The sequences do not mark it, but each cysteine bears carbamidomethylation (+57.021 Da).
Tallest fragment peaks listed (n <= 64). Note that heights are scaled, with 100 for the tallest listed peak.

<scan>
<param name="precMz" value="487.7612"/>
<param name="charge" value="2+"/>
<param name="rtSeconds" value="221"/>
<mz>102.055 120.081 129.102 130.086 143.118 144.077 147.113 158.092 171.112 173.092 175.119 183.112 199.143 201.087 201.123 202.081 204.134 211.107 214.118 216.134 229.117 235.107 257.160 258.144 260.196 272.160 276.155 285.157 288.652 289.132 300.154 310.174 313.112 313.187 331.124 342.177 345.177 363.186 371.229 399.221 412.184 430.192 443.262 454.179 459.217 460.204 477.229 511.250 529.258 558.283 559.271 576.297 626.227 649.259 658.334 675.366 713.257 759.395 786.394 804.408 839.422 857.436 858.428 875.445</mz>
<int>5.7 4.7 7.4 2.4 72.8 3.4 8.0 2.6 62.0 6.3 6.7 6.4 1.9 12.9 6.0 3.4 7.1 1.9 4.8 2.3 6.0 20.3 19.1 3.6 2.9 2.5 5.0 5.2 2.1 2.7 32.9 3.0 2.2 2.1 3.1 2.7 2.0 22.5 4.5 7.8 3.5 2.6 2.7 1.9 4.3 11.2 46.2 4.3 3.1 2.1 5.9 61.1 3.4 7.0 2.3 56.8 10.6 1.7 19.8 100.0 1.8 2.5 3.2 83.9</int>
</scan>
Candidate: VAEVVNSEK
Confidence: confident
Other possibilities: n/a
Molecular formula: C41H71N11O16 | Theoretical neutral mass: 973.5080 Da | Explained intensity: 84% | Cleavages seen: 8 of 8 | Precursor neutral mass: 973.508 Da | Order not fixed by the main ion series: none
Fragment matches:
m/z 804.408: y7
m/z 875.445: y8
m/z 143.118: a2
m/z 171.112: b2
m/z 576.297: y5
m/z 675.366: y6
m/z 477.229: y4
m/z 300.154: b3
m/z 363.186: y3
m/z 786.394: y7-H2O
m/z 201.087: int. AE
m/z 460.204: y4-NH3
m/z 147.113: y1
m/z 399.221: b4
m/z 129.102: y1-H2O
m/z 173.092: int. AE-CO
m/z 201.123: int. EV-CO
m/z 229.117: int. EV
m/z 559.271: y5-NH3
m/z 102.055: E immonium
m/z 276.155: y2
m/z 214.118: int. VN
m/z 371.229: a4
m/z 459.217: y4-H2O
m/z 258.144: y2-H2O
m/z 202.081: int. NS
m/z 331.124: int. NSE
m/z 430.192: int. VNSE
m/z 857.436: y8-H2O
m/z 272.160: a3
m/z 130.086: y1-NH3
m/z 658.334: y6-NH3
m/z 313.112: int. NSE-H2O
m/z 558.283: y5-H2O
m/z 288.652: y5^2+
m/z 313.187: int. VVN
m/z 345.177: y3-H2O
m/z 211.107: int. EV-H2O
m/z 199.143: int. VV

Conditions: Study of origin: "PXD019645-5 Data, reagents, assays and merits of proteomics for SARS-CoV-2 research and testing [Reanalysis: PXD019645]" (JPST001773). Proteolytic enzyme: trypsin. MS instrument: Orbitrap Fusion Lumos.